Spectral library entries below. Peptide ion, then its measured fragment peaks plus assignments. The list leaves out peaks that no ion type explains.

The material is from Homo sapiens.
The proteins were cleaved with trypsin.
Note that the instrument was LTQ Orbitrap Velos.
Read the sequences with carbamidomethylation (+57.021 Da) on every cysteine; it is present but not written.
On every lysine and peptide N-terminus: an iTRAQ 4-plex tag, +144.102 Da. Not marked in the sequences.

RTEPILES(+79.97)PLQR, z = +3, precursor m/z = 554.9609
145.108	5	whole tag
175.119	19	y1
257.161	8	y4^2
266.155	29	b3^2
286.151	5	y2-NH3
291.672	6	y5-H3PO4^2
303.178	13	y2
314.681	100	b4^2
371.223	26	b5^2
416.262	8	y3
427.765	11	b6^2
513.315	47	y4
522.301	5	p-H3PO4^3
526.797	6	b8-H3PO4^2
531.301	15	b3
582.336	21	y5-H3PO4
628.354	15	b4
711.377	48	y6-H3PO4
713.447	27	a5
741.439	43	b5
824.462	25	y7-H3PO4
854.522	7	b6
Probability correct: 99%

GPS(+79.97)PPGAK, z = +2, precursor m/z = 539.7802
145.108	11	whole tag
174.135	14	a1
202.131	23	b1
291.215	33	y1
307.194	4	y5^2
323.172	3	int(PPGA)
362.253	12	y2
368.206	89	b3-H3PO4
419.274	23	y3
465.258	3	b4-H3PO4
490.793	19	p-H3PO4^2
498.316	3	y4-H2O
516.327	100	y4
613.380	89	y5
682.402	14	y6-H3PO4
Probability correct: 99%

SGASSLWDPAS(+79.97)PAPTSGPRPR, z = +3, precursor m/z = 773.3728
145.108	2	whole tag
159.092	3	imm W
175.119	2	y1
232.142	2	b1
272.172	5	y2
291.677	2	y5^2
332.205	3	a3
360.200	6	b3
425.731	5	y8-NH3^2
429.222	3	b4-H2O
434.244	19	y8^2
447.232	5	b4
469.760	2	y9^2
516.254	6	b5-H2O
518.289	26	y10^2
534.264	9	b5
552.799	29	y11-H3PO4^2
588.318	2	y12-H3PO4^2
619.355	3	a6
629.338	10	b6-H2O
636.844	100	y13-H3PO4^2
647.349	11	b6
685.837	3	y13^2
740.715	13	p-H3PO4^3
805.438	2	a7
833.429	4	b7
850.454	7	y8-NH3
867.479	6	y8
930.444	3	b8-H2O
948.455	23	b8
Probability correct: 99%

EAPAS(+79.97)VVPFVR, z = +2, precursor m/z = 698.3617
141.102	13	int(AP-CO)
145.108	39	whole tag
158.093	10	y1-NH3
169.097	10	int(AP)
175.119	65	y1
217.134	24	int(PF-CO)
245.129	42	int(PF)
246.157	65	a1
257.161	19	y2-NH3
274.152	100	b1
274.187	9	y2
309.193	25	y5^2
317.195	14	a2
344.197	20	int(VPF)
345.189	51	b2
501.282	47	y4-NH3
513.279	11	b4
518.309	72	y4
582.301	18	b5-H3PO4
617.378	17	y5
681.372	17	b6-H3PO4
716.446	13	y6
780.439	11	b7-H3PO4
785.468	15	y7-H3PO4
856.503	18	y8-H3PO4
953.557	53	y9-H3PO4
Probability correct: 99%